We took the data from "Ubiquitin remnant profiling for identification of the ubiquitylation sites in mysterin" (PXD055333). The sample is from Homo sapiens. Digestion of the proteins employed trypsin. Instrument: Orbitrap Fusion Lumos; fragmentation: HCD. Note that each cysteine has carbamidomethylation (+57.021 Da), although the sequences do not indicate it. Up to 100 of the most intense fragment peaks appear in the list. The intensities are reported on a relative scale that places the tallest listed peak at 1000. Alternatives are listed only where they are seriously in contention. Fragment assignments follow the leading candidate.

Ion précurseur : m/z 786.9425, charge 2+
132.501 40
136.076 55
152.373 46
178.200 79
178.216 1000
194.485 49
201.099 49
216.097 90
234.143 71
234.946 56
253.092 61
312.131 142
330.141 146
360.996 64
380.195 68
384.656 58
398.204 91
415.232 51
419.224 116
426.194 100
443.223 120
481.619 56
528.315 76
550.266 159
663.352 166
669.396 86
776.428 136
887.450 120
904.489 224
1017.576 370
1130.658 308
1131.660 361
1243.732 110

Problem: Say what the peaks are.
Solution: [(234.143, "y2"), (419.224, "y4"), (550.266, "y5"), (663.352, "y6"), (776.428, "y7"), (904.489, "y8"), (1017.576, "y9"), (1130.658, "y10"), (1243.732, "y11"), (330.141, "b4"), (443.223, "b5"), (669.396, "b7"), (887.450, "y8-NH3"), (312.131, "b4-H2O"), (426.194, "b5-NH3"), (415.232, "a5"), (216.097, "internal-SQ"), (1131.660, "y10 M+1")]

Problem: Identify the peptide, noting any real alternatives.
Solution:
1) GGSQILLQLLMNASK - almost certain